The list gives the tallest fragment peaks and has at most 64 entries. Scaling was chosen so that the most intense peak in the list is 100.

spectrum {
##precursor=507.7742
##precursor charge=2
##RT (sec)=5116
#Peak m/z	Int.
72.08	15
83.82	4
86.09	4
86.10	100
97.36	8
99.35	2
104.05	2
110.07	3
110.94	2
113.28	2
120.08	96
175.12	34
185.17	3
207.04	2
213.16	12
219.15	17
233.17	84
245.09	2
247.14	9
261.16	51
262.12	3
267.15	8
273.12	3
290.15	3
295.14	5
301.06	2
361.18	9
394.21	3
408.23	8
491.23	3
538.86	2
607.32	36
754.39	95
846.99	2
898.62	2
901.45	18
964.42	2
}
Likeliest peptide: LFFVFADR
Assignment confidence: 0.99
Error: +0.4 ppm | Matched intensity: 91% | Bond coverage: 6 of 7 | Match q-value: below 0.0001 | Protein: Transcriptional regulator AbiEi antitoxin N-terminal domain-containing protein (Pden_1965, A1B3G3) | Protein positions: 216-223 | Protein's organism: Paracoccus denitrificans | Order not fixed by the main ion series: V4-F5
Explained peaks:
y1: 175.12
y2: 290.15
y3: 361.18
y5: 607.32
y6: 754.39
y7: 901.45
b2: 261.16
b3: 408.23
y2-NH3: 273.12
y4-NH3: 491.23
a2: 233.17
int FV-CO: 219.15
int FV: 247.14
int FF-CO: 267.15
int FF: 295.14
int FFV: 394.21
immonium V: 72.08
immonium L/I: 86.10
immonium F: 120.08

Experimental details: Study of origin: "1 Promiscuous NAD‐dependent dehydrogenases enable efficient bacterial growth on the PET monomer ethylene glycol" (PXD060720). Sample: Paracoccus denitrificans SD1. Sample conditions: material: cells. Enzyme: trypsin. MS instrument: Orbitrap Exploris 480 | fragmentation: HCD.